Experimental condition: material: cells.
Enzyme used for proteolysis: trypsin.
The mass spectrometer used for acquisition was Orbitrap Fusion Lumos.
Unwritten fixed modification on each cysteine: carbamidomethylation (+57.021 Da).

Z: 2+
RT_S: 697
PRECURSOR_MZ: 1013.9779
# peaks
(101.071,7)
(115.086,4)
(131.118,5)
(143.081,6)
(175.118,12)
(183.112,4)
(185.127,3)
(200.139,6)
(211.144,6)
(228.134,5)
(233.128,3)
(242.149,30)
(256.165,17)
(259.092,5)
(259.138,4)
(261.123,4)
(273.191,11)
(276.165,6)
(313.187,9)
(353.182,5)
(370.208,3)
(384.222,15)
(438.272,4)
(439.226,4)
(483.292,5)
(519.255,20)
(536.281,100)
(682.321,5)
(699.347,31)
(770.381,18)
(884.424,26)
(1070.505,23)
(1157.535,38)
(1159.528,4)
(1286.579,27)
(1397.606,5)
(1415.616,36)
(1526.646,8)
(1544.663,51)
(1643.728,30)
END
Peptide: AALQVEEESWNAYPYTR (confident, 99%)
PTMs: none | Elemental formula: C91H131N23O30 | Intensity explained: 93% | Backbone bonds with an ion: 15 of 16 | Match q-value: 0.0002 | Neutral mass: 2025.941 Da
Explained peaks: 101.07 is imm Q; 115.09 is a2; 143.08 is b2; 175.12 is y1; 185.13 is internal AL; 200.14 is internal QV-CO; 228.13 is internal QV; 233.13 is internal YP-CO; 242.15 is internal LQ; 256.17 is b3; 259.09 is internal EE; 259.14 is y2-NH3; 261.12 is internal YP; 276.17 is y2; 313.19 is internal ALQ; 384.22 is b4; 439.23 is y3; 483.29 is b5; 519.26 is y4-NH3; 536.28 is y4; 682.32 is y5-NH3; 699.35 is y5; 770.38 is y6; 884.42 is y7; 1070.51 is y8; 1157.54 is y9; 1286.58 is y10; 1397.61 is y11-H2O; 1415.62 is y11; 1526.65 is y12-H2O; 1544.66 is y12; 1643.73 is y13